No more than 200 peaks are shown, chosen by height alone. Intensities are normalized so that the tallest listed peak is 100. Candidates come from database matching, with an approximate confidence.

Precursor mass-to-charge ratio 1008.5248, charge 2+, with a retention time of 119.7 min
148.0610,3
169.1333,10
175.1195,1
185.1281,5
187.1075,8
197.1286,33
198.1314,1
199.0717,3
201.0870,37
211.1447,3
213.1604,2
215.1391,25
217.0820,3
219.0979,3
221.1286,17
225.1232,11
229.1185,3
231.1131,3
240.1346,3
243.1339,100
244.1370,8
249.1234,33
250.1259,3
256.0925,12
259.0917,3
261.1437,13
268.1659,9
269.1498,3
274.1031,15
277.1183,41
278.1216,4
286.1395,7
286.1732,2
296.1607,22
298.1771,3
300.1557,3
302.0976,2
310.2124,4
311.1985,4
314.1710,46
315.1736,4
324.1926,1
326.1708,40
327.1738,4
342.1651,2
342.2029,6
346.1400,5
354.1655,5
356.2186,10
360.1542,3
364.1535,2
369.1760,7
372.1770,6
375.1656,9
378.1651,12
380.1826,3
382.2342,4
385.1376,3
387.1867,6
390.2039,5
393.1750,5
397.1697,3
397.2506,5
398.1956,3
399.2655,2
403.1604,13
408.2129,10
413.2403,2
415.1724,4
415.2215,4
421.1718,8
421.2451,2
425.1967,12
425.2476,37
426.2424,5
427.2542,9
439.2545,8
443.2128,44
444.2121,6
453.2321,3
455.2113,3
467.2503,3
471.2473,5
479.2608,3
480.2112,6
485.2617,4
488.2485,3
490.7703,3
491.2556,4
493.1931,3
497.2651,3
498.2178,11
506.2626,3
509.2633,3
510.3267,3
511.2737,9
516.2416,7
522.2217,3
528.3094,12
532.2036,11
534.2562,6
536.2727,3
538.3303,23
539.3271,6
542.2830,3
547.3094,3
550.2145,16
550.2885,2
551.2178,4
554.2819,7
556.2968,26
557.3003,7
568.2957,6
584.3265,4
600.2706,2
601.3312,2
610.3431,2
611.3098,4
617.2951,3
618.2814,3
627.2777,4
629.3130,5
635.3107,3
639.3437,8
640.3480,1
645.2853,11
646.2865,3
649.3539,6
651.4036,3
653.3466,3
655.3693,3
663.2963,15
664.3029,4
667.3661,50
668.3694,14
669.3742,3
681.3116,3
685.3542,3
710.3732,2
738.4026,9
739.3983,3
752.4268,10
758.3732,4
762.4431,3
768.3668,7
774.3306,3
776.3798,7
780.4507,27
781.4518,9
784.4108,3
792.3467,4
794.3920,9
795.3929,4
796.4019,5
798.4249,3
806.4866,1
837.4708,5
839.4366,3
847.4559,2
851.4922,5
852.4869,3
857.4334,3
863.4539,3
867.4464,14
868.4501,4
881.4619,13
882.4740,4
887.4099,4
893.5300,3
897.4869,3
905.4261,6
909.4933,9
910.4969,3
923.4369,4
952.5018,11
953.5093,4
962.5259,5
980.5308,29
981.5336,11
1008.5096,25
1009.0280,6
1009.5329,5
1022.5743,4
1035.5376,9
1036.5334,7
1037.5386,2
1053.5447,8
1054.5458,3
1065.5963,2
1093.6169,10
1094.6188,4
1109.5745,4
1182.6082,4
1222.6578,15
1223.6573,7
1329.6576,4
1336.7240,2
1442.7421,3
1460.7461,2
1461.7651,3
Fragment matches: 243.13 b_2; 667.37 int(PVEVLE); 314.17 b_3; 443.21 b_4; 326.17 int(PVE); 980.53 b_9; 556.30 b_5; 215.14 a_2; 296.16 b_3-H2O; 663.30 y_6-H2O; 274.10 int(GDT); 1222.66 b_11; 668.37 int(PVEVLE) M+1; 261.14 y_2; 881.46 b_8; 378.17 int(TFE); 256.09 int(GDT-H2O); 981.53 b_9 M+1; 225.12 b_2-H2O; 356.22 int(LEL); 1093.62 b_10; 408.21 y_3; 427.25 int(LAEL); 794.39 y_7; 244.14 b_2 M+1; 439.25 int(ELPV); 421.17 int(GDTF); 286.14 int(LGD); 1223.66 b_11 M+1; 776.38 y_7-H2O; 557.30 b_5 M+1; 905.43 y_8-H2O; 342.20 int(EVL); 387.19 int(LGDT); 444.21 b_4 M+1; 471.25 int(EVLE); 390.20 y_3-H2O; 346.14 int(DTF-H2O); 962.53 b_9-H2O; 795.39 y_7 M+1; 1094.62 b_10 M+1; 923.44 y_8; 664.30 y_6-H2O M+1; 315.17 b_3 M+1; 415.22 a_4; 310.21 int(LPV); 491.26 y_4-H2O; 327.17 int(PVE) M+1; 681.31 y_6; 653.35 b_6; 669.37 int(PVEVLE) M+2; 863.45 b_8-H2O; 1442.74 y_13-H2O; 493.19 int(DTFE); 300.16 int(ELG); 360.15 int(TFE-H2O); 509.26 y_4; 1460.75 y_13; 413.24 int(LELG); 364.15 int(DTF); 286.17 a_3; 324.19 int(EVL-H2O)
Rank 1: ELAELPVEVLELGDTFEL
Conf.: 99%
Modifications: none
Chemical formula: C92H146N18O32
Calculated monoisotopic mass: 2015.0351 Da
Precursor error: -0.0 ppm
Matched intensity: 45%
Bond coverage: 13 of 17
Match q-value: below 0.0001
Protein's organism: Myxococcus xanthus
Precursor neutral mass: 2015.035 Da
Residues the ladder does not order: E1-L2, V7-E8, G13-D14, E17-L18

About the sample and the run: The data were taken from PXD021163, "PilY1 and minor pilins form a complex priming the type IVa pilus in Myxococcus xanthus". Taxon: Myxococcus xanthus DK 1622. Conditions of this sample: strain: DK1622 derivative. Proteins were proteolysed with trypsin. Instrument: Q Exactive.